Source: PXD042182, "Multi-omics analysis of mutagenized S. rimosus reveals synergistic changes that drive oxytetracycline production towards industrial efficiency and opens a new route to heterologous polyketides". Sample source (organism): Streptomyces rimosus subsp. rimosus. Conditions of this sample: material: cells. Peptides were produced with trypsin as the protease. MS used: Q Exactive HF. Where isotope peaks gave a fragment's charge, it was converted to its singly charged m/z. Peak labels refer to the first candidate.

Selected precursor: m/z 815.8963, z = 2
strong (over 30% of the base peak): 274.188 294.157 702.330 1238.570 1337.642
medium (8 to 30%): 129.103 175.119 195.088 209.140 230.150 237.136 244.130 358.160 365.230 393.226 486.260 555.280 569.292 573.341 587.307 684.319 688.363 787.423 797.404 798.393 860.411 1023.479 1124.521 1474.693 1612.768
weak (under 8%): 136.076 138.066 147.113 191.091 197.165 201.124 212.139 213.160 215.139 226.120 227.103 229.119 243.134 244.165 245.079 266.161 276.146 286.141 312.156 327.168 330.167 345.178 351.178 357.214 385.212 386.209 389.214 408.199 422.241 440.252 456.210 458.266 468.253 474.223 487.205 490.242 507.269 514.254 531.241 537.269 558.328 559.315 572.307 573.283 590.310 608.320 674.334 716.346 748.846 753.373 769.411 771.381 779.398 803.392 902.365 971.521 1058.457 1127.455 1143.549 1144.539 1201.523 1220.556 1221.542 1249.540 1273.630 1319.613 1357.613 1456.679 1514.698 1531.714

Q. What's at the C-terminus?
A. Arginine, symbol R.

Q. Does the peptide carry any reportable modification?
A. The answer is no.

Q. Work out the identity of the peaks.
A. 175.119 is y1 +R, 274.188 is y2 +V, 389.214 is y3 +D, 573.341 is y5 +LA, 688.363 is y6 +D, 803.392 is y7 +D, 860.411 is y8 +G, 1023.479 is y9 +Y, 1124.521 is y10 +T, 1238.570 is y11 +N, 1337.642 is y12 +V, 1474.693 is y13 +H, 1531.714 is y14 +G, 294.157 is b3 +VGH, 393.226 is b4 +V, 507.269 is b5 +N, 608.320 is b6 +T, 771.381 is b7 +Y, 1058.457 is b10 +GDD, 1357.613 is b13 +LAD, 1456.679 is b14 +V, 1220.556 is y11-18, 1221.542 is y11-17, 1319.613 is y12-18, 1514.698 is y14-17, 276.146 is b3-18, 490.242 is b5-17, 590.310 is b6-18, 753.373 is b7-18, 129.103 is a2, 266.161 is a3, 365.230 is a4, 195.088 is internal GH, 201.124 is internal DL-28, 209.140 is internal HV-28, 229.119 is internal DL, 237.136 is internal HV, 286.141 is internal ADV, 351.178 is internal HVN, 408.199 is internal GHVN, 136.076 is immonium Y

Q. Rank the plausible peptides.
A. VGHVNTYGDDLADVR
How sure: 99%

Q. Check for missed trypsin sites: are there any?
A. It has none.